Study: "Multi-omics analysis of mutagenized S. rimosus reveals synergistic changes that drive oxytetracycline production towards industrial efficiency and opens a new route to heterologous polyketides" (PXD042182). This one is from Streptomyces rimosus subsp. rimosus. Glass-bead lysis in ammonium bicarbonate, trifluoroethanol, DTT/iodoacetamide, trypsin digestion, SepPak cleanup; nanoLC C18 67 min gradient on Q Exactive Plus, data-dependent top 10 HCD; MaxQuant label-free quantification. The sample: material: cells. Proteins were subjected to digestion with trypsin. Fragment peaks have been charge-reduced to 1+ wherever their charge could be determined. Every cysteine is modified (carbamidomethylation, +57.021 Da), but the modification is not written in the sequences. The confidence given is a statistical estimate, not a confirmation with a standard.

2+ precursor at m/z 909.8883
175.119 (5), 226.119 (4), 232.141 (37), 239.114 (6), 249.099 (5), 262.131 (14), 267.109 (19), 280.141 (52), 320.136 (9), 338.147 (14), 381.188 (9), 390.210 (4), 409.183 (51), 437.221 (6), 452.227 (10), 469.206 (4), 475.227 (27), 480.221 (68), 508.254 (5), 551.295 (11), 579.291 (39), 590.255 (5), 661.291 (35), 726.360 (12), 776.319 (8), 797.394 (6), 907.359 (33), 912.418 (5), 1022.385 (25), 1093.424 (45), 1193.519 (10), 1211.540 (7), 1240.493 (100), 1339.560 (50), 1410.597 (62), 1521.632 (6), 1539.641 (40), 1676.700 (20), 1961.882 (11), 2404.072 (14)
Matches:
1. AAHEAVFADMDADQDGR (0.99)
Mods: none; Calculated monoisotopic mass: 1817.7639 Da; Precursor error: -1.0 ppm; Species: Streptomyces rimosus; Measured neutral mass: 1817.762 Da
Peak identities: 1240.493 [y11] | 480.221 [b5] | 1410.597 [y13] | 280.141 [b3] | 409.183 [b4] | 1339.560 [y12] | 1093.424 [y10] | 1539.641 [y14] | 579.291 [b6] | 232.141 [y2] | 661.291 [y6] | 907.359 [y8] | 475.227 [y4] | 1022.385 [y9] | 1676.700 [y15] | 267.109 [int HE] | 262.131 [b3-H2O] | 338.147 [int AHE] | 726.360 [b7] | 551.295 [a6] | 452.227 [a5] | 381.188 [a4] | 320.136 [int AHE-H2O] | 776.319 [y7] | 797.394 [b8] | 239.114 [int HE-CO] | 1521.632 [y14-H2O] | 249.099 [int HE-H2O] | 175.119 [y1] | 912.418 [b9] | 590.255 [y5]